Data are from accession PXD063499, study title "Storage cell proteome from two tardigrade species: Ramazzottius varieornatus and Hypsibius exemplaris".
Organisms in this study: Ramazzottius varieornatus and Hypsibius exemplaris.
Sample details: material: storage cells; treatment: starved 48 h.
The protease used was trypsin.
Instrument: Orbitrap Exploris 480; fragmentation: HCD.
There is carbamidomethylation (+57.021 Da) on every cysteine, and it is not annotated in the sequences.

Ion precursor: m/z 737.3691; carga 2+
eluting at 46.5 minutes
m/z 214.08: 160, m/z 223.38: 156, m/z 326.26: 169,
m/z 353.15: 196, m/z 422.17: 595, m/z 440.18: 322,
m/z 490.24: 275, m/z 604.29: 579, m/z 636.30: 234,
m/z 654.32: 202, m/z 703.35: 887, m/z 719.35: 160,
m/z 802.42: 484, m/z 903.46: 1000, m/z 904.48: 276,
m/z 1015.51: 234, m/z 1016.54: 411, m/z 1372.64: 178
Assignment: EPSGSLTVVNGNSGR
Probability: 0.90
Other contenders: none
PTMs: none; Calculated mass: 1472.7219 Da; Intensity explained: 67%; Backbone bonds with an ion: 6 of 14; Observed mass: 1472.724 Da
Assigned peaks:
- y5+, 490.24
- y6+ +N, 604.29
- y7+ +V, 703.35
- y8+ +V, 802.42
- y9+ +T, 903.46
- y10+ +L, 1016.54
- b4-H2O+, 353.15
- b5-H2O+, 440.18
- b7-H2O+, 654.32